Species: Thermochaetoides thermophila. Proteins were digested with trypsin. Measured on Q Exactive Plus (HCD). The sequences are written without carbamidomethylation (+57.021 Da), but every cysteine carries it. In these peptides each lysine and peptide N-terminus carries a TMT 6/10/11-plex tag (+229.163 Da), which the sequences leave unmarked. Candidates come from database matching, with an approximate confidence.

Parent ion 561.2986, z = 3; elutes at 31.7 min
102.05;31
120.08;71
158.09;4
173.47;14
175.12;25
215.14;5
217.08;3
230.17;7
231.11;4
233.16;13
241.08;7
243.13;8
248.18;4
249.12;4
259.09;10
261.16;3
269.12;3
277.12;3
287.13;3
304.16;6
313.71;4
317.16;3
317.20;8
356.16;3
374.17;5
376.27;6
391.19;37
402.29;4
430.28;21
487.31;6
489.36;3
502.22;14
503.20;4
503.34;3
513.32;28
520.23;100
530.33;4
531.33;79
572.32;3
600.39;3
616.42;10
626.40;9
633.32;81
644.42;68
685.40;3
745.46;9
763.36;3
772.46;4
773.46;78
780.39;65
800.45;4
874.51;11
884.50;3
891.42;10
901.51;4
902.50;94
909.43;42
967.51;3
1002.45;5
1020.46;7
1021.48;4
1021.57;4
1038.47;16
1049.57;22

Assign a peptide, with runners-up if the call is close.
1. SITLEEFIESER 0.99

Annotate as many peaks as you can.
175.12 -> y1; 304.16 -> y2; 391.19 -> y3; 520.23 -> y4; 633.32 -> y5; 317.16 -> y5++; 780.39 -> y6; 909.43 -> y7; 1038.47 -> y8; 317.20 -> b1; 430.28 -> b2; 531.33 -> b3; 644.42 -> b4; 773.46 -> b5; 902.50 -> b6; 1049.57 -> b7; 158.09 -> y1-NH3; 287.13 -> y2-NH3; 374.17 -> y3-NH3; 502.22 -> y4-H2O; 503.20 -> y4-NH3; 763.36 -> y6-NH3; 891.42 -> y7-H2O; 1020.46 -> y8-H2O; 513.32 -> b3-H2O; 626.40 -> b4-H2O; 884.50 -> b6-H2O; 402.29 -> a2; 503.34 -> a3; 616.42 -> a4; 745.46 -> a5; 874.51 -> a6; 1021.57 -> a7; 215.14 -> IT internal; 217.08 -> ES internal; 233.16 -> FI-CO internal; 241.08 -> EE-H2O internal; 243.13 -> LE internal; 249.12 -> EF-CO internal; 259.09 -> EE internal; 261.16 -> FI internal; 277.12 -> EF internal; 102.05 -> imm. E; 120.08 -> imm. F; 230.17 -> cleaved tag

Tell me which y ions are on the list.
y1, y2, y3, y4, y5, y6, y7 and y8.

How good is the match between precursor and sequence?
The computed m/z is 561.2997; the error is therefore -2.0 ppm.